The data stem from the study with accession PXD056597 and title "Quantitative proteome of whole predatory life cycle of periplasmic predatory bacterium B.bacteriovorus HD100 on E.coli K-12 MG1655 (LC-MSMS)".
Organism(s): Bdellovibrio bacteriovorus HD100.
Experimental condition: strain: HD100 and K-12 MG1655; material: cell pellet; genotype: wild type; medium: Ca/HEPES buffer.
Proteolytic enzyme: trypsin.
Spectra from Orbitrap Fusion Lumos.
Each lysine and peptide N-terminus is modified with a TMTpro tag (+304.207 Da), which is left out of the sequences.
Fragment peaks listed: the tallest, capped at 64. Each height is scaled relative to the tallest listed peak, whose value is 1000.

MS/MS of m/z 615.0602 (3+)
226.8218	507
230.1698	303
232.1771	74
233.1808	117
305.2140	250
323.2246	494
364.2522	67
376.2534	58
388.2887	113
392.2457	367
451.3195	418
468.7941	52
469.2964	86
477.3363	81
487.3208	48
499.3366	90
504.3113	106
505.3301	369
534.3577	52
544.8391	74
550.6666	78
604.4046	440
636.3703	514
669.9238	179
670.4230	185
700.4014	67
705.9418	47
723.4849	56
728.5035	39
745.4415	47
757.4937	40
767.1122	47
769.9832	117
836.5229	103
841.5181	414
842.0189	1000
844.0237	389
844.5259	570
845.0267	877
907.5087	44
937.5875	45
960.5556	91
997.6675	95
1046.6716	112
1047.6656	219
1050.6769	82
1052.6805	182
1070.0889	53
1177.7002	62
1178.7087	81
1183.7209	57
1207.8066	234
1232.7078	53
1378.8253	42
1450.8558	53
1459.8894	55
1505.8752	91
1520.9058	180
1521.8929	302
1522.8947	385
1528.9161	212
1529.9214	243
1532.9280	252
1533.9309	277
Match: SIMPINKK
How sure: 0.60
Not ruled out: SIMPLNKK - 0.35
Ions assigned (top candidate):
- 451.3195: y1
- 997.6675: y3
- 499.3366: y3++
- 1207.8066: y5
- 604.4046: y5++
- 669.9238: y6++
- 392.2457: b1
- 505.3301: b2
- 636.3703: b3
- 960.5556: b6
- 487.3208: b2-H2O
- 364.2522: a1
- 477.3363: a2
- 757.4937: PINK internal
- 305.2140: intact tag
- 670.4230: y6++ isotope